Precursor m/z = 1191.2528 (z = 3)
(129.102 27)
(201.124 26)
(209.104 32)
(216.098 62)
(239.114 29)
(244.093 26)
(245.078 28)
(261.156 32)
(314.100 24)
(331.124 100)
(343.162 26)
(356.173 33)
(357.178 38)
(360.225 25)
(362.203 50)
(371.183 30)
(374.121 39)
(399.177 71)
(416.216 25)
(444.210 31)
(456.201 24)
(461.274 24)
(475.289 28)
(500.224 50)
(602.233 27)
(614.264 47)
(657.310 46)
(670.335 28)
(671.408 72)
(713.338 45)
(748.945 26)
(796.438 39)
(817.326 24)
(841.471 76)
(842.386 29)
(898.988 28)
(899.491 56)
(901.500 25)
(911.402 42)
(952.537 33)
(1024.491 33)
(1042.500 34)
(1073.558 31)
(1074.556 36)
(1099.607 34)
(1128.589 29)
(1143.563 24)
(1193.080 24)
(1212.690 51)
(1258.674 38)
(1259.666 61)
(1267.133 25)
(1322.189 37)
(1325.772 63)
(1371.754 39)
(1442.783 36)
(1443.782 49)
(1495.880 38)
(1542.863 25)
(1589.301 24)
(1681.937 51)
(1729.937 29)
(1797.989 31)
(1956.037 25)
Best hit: [Acetyl]-FAHTNVESLVNEYDDNGEGIILFRPSHLTNK, probability 85%; alternatively another sequence or form, probability 15%
Modified residues: acetylation on the N-terminus
Molecular formula: C158H239N43O52
Monoisotopic mass: 3570.7379 Da
Error: -0.4 ppm
Explained intensity: 30%
Source protein: Protein disulfide-isomerase A3 (PDIA3, P30101)
Order not fixed by the main ion series: F1-N16, G17-E18, G19-I20, P25-H27, N30-K31
Peak identities:
(129.102 27) (y1-H2O)
(201.124 26) (?)
(209.104 32) (?)
(216.098 62) (?)
(239.114 29) (?)
(244.093 26) (internal GEG)
(245.078 28) (?)
(261.156 32) (y2)
(314.100 24) (?)
(331.124 100) (?)
(343.162 26) (internal NVE)
(356.173 33) (?)
(357.178 38) (internal GEGI)
(360.225 25) (?)
(362.203 50) (y3)
(371.183 30) (?)
(374.121 39) (?)
(399.177 71) (?)
(416.216 25) (?)
(444.210 31) (?)
(456.201 24) (b8-NH3++)
(461.274 24) (?)
(475.289 28) (y4)
(500.224 50) (?)
(602.233 27) (?)
(614.264 47) (?)
(657.310 46) (?)
(670.335 28) (?)
(671.408 72) (?)
(713.338 45) (?)
(748.945 26) (?)
(796.438 39) (y7)
(817.326 24) (?)
(841.471 76) (y15++)
(842.386 29) (?)
(898.988 28) (?)
(899.491 56) (?)
(901.500 25) (?)
(911.402 42) (b8-NH3)
(952.537 33) (y8)
(1024.491 33) (b9-NH3)
(1042.500 34) (?)
(1073.558 31) (?)
(1074.556 36) (?)
(1099.607 34) (y9)
(1128.589 29) (?)
(1143.563 24) (?)
(1193.080 24) (?)
(1212.690 51) (y10)
(1258.674 38) (?)
(1259.666 61) (?)
(1267.133 25) (?)
(1322.189 37) (?)
(1325.772 63) (y11)
(1371.754 39) (?)
(1442.783 36) (?)
(1443.782 49) (?)
(1495.880 38) (y13)
(1542.863 25) (?)
(1589.301 24) (?)
(1681.937 51) (y15)
(1729.937 29) (?)
(1797.989 31) (?)
(1956.037 25) (?)
Apparently also in the isolation window: SQDLDEELGSTAAGEIVEADVAIGKGDETPLTNVK [z=3] - b2 216.098, b3 331.124, y3 360.225, b4 444.210, y4 461.274, y6 671.408, b7 817.326, y8 901.500, y10 1073.558, y12 1258.674, y13 1371.754, y14 1442.783, y19 1956.037

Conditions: Taxonomy: Homo sapiens. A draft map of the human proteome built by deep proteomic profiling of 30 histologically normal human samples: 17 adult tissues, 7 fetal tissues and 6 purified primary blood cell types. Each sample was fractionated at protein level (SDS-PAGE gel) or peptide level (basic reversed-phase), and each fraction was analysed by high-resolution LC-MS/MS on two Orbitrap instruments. Recorded for this sample: clinical group: histologically normal; time: adult; material: CD4+ T cells; extract: basic reversed-phase peptide fractionation; method: basic reversed-phase fractionation, LTQ Orbitrap Elite; fraction: 18. Digestion enzyme: trypsin. Fragmentation | HCD.